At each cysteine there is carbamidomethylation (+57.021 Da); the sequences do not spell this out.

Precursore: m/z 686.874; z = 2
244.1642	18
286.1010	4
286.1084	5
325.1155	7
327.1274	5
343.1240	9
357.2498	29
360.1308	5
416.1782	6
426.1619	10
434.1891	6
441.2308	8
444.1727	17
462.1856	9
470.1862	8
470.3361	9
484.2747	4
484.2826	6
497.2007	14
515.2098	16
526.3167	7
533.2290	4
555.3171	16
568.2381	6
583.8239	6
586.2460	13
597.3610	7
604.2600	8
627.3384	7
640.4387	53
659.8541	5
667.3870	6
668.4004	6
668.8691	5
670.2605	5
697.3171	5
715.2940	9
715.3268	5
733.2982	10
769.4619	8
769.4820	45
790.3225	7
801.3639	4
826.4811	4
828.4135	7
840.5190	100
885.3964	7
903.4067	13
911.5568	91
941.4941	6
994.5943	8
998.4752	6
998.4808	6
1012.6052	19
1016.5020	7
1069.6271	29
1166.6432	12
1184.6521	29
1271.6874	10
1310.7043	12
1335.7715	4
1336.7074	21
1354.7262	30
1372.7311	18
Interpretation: TSDGTAAEGLILPK
Est. probability: 0.99
PTMs: none
Calculated monoisotopic mass: 1371.7246 Da
Bonds covered: 12 of 13
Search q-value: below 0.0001
Protein match: Uncharacterized protein (D1632_03640, A0A3M7LEC0)
Residues: 37-50
Protein's organism: Chryseobacterium nematophagum
Order taken from the database: P13-K14
Fragment annotation:
y2	244.1642
y3	357.2498
y4	470.3361
y6	640.4387
y7	769.4820
y8	840.5190
y9	911.5568
y10	1012.6052
y11	1069.6271
y12	1184.6521
y13	1271.6874
b5	462.1856
b7	604.2600
b8	733.2982
b9	790.3225
b10	903.4067
y10-H2O	994.5943
y11-H2O++	526.3167
y12-H2O	1166.6432
y12-H2O++	583.8239
y13-H2O++	627.3384
b3-H2O	286.1010
b4-H2O	343.1240
b5-H2O	444.1727
b6-H2O	515.2098
b7-H2O	586.2460
b8-H2O	715.2940
b10-H2O	885.3964
b11-H2O	998.4808
a5	434.1891
precursor	1372.7311

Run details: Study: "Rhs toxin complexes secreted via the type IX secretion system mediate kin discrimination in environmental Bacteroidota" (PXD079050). The analysed material came from Chryseobacterium nematophagum. Sample details: material: culture supernatant (secreted proteins); genotype: wild type; time: overnight culture; extract: TCA precipitation. Digestion of the proteins employed trypsin. Note that the instrument was timsTOF HT.